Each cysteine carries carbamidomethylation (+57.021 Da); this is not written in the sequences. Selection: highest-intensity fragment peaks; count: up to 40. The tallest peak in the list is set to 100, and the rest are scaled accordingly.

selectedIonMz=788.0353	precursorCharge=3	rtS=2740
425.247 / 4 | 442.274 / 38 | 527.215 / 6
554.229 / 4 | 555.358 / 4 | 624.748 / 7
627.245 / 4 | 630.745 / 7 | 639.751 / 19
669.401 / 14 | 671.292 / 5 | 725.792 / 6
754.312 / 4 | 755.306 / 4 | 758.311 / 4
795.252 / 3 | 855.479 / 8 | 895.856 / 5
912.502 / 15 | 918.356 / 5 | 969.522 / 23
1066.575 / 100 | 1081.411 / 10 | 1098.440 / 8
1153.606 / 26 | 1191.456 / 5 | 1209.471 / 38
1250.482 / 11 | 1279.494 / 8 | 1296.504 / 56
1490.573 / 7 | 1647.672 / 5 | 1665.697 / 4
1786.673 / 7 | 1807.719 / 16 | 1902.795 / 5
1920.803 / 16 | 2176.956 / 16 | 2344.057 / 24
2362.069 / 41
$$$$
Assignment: GKTSCHSCYQSPGGWNIPIGR (firm)
Modifications: only the fixed ones
Precursor mass error: +4.1 ppm
Share of listed intensity explained: 81%
Neutral mass: 2361.084 Da
Annotation:
mz,ion
425.247,y4-NH3
442.274,y4
555.358,y5
639.751,b11-H2O^2+
669.401,y6
671.292,b6
725.792,b13^2+
855.479,y7
895.856,b16-NH3^2+
912.502,y8
918.356,b8
969.522,y9
1066.575,y10
1081.411,b9
1153.606,y11
1191.456,b10-H2O
1209.471,b10
1296.504,b11
1490.573,b14-NH3
1807.719,b16
1902.795,b17-H2O
1920.803,b17
2176.956,y19
2362.069,precursor

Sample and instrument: The digesting enzyme was trypsin. MS/MS acquired on timsTOF Pro.